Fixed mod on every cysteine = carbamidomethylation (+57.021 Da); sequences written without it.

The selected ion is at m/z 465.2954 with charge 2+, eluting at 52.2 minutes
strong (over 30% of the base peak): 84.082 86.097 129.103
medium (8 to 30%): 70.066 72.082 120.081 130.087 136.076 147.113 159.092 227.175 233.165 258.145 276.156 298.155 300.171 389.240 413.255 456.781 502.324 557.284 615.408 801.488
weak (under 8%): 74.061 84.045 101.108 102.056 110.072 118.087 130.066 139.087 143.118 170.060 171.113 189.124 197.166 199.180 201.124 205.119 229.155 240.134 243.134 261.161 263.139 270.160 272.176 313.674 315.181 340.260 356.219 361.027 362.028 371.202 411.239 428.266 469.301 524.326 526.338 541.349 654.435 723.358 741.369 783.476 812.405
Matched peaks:
y1 +K 147.11
y2 +E 276.16
y3 +L 389.24
y4 +L 502.32
y7 +GNK 801.49
b3 +KGN 300.17
b4 +K 428.27
b5 +L 541.35
b6 +L 654.44
b7 +E 783.48
y1-18 129.10
y1-17 130.09
y2-18 258.15
b4-17 411.24
b5-17 524.33
a1 101.11
a3 272.18
p-17^2 456.78
int(LLE) 356.22
int(GNKL) 413.26
imm(E-18) 84.05
imm(K-17) 84.08
imm(L/I) 86.10
imm(E) 102.06
Assignment: KGNKLLEK (0.90)
PTMs: none | Elemental formula: C41H76N12O12 | Calculated monoisotopic mass: 928.5706 Da | Precursor error: +6.1 ppm | Share of listed intensity explained: 62% | Cleavages seen: 6 of 7 | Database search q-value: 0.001 | Source protein: Ribosomal RNA processing protein 1 homolog B (RRP1B, Q14684) | Protein positions: 366-373 | Protein's organism: Homo sapiens | Measured neutral mass: 928.576 Da | Order not shown by the fragments: G2-N3

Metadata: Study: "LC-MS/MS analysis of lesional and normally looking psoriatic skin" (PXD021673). In terms of species, the sample is from Homo sapiens. Sample conditions: material: healthy skin; clinical group: healthy volunteer. Proteins were subjected to digestion with trypsin. Instrument = Q Exactive; fragmentation = HCD.